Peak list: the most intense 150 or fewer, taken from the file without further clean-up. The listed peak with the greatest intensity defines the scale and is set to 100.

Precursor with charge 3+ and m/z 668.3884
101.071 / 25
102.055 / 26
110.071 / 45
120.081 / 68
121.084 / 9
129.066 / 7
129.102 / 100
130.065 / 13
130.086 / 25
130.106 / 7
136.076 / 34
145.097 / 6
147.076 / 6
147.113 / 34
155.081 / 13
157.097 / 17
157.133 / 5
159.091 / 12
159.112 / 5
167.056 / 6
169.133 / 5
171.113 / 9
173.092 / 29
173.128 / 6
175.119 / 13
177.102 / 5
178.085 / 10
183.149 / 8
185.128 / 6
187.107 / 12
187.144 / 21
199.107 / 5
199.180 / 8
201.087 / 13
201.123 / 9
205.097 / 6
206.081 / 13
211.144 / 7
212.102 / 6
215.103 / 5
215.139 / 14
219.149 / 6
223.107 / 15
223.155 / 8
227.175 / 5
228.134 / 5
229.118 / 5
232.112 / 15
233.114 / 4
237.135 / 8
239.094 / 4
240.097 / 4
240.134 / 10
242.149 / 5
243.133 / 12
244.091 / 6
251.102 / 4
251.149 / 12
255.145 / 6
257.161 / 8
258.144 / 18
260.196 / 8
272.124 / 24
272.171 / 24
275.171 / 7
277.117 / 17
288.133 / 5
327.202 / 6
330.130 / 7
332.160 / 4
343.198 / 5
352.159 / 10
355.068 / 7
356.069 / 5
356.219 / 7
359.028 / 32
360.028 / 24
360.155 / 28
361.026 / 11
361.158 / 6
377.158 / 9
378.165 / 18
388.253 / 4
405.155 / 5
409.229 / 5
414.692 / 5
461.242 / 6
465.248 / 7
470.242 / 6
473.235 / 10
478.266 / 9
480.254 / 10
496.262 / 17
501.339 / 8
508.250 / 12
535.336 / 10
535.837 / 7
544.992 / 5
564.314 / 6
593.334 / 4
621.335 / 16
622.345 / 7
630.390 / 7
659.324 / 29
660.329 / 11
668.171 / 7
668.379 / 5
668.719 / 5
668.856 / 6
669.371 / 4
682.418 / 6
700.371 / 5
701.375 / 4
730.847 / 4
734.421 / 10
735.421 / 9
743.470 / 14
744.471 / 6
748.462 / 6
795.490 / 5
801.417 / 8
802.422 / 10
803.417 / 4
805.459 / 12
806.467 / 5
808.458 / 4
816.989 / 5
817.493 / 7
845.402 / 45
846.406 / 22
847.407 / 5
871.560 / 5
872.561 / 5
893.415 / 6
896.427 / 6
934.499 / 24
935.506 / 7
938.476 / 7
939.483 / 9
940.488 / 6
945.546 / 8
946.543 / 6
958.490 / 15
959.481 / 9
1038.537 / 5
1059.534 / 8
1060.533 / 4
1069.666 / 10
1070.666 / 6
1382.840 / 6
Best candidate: GVDVHLLAEPTKLELLQK
Conf.: 0.99
Other candidates: none close
Chemical formula: C91H155N23O27
Precursor mass error: -1.4 ppm
Share of listed intensity explained: 34%
Species: Drosophila melanogaster
Residues whose order the peaks leave open: G1-V2, P10-T11
Assignments:
147.113,y1 +K
275.171,y2 +Q
388.253,y3 +L
501.339,y4 +L
630.390,y5 +E
743.470,y6 +L
871.560,y7 +K
1069.666,y9 +PT
535.336,y9^2
1382.840,y12 +LAE
748.462,y13^2 +L
816.989,y14^2 +H
157.097,b2 +GV
272.124,b3 +D
508.250,b5 +VH
621.335,b6 +L
734.421,b7 +L
805.459,b8 +A
934.499,b9 +E
808.458,b15^2
130.086,y1-17
257.161,y2-18
258.144,y2-17
129.102,a2
480.254,a5
327.202,internal PTK
356.219,internal LEL
465.248,internal DVHL
682.418,internal PTKLEL
101.071,imm. Q
102.055,imm. E
110.071,imm. H
130.106,a2 isotope
535.837,y9^2 isotope
735.421,b7 isotope
744.471,y6 isotope
806.467,b8 isotope
817.493,y14^2 isotope
872.561,y7 isotope
935.506,b9 isotope
1070.666,y9 isotope

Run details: The analysed material came from Drosophila melanogaster. Peptides were generated by digestion with trypsin. Spectra from Q Exactive, fragmentation method HCD.